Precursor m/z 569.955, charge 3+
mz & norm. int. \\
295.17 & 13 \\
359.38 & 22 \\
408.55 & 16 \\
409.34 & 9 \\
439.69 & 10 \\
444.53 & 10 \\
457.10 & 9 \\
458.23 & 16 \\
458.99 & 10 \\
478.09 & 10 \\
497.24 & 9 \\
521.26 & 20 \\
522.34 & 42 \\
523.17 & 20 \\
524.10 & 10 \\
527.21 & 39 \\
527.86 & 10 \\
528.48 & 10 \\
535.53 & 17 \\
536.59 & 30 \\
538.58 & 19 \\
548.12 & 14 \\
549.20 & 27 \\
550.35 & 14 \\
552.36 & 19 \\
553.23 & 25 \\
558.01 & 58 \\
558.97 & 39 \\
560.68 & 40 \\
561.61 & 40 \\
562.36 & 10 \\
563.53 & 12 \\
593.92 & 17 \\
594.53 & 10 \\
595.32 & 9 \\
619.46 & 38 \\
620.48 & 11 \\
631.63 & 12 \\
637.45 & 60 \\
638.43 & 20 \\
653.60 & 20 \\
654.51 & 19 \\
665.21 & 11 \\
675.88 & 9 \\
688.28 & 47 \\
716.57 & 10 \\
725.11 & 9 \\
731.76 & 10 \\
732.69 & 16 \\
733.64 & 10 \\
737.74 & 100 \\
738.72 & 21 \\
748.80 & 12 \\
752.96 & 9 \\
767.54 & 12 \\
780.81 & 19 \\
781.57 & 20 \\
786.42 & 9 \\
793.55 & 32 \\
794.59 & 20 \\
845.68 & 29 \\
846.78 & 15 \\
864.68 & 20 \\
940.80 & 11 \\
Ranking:
1. FSVLM[Oxidation]HLAGVDYPSR, probability 0.99
Intensity explained: 39% | Backbone bonds with an ion: 9 of 14 | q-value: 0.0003 | Protein match: NADH dehydrogenase [ubiquinone] iron-sulfur protein 3 (nad9, F2YI97) | Observed mass: 1706.843 Da | Order taken from the database: F1-S2, H6-A8, G9-V10, P13-S14
Peak labels: y3 = 359.38; y4 = 522.34; b10²⁺ = 536.59; y10²⁺ = 558.01; b11²⁺ = 593.92; y5-H2O = 619.46; y5-H2O 13C = 620.48; y11²⁺ = 631.63; y5 = 637.45; y5 13C = 638.43; y12²⁺ = 688.28; y13²⁺ = 737.74; b14²⁺ = 767.54; y7 = 793.55; y7 13C = 794.59

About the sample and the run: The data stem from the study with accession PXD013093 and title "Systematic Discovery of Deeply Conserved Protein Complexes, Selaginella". Species sampled: Selaginella moellendorffii. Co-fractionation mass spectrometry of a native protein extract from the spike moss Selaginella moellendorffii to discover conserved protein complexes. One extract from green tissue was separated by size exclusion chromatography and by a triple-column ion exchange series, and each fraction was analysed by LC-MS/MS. Proteolytic enzyme: trypsin. Instrument for these spectra: Orbitrap Fusion Lumos. Fragment m/z values are accurate only to about 0.5.